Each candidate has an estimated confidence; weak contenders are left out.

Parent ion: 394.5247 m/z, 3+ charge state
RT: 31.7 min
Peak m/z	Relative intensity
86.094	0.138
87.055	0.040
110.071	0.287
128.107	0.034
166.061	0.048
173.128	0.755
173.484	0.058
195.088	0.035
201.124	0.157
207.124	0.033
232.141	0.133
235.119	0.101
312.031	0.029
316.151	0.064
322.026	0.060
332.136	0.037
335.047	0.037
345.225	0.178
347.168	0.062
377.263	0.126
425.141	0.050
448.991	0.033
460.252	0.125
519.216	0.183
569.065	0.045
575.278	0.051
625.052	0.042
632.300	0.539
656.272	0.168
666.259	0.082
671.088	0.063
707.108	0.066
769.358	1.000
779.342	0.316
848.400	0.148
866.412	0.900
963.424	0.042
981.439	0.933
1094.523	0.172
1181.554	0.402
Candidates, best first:
1) SLDPHGDDGRL	0.99
PTMs: none
Observed mass: 1180.552 Da
Fragment matches: 86.094 (imm(L/I)) | 110.071 (imm(H)) | 173.128 (a2) | 195.088 (internal-HG) | 201.124 (b2) | 207.124 (internal-PH-CO) | 235.119 (internal-PH) | 316.151 (b3) | 345.225 (y3) | 425.141 (internal-HGDD) | 460.252 (y4) | 575.278 (y5) | 632.300 (y6) | 769.358 (y7) | 848.400 (y8-H2O) | 866.412 (y8) | 963.424 (y9-H2O) | 981.439 (y9) | 1094.523 (y10) | 1181.554 (p)

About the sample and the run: Sample: Homo sapiens. Experimental condition: run type: fraction series; strain: SK-N-MC expressing HLA-A*02:01; material: cells; health: Ewing sarcoma; treatment: untreated; extract: HLA class I peptides (bb7.2 immunoprecipitation); fraction: 3. Digestion protocol: none (no protease). The peptides were measured on Orbitrap Fusion.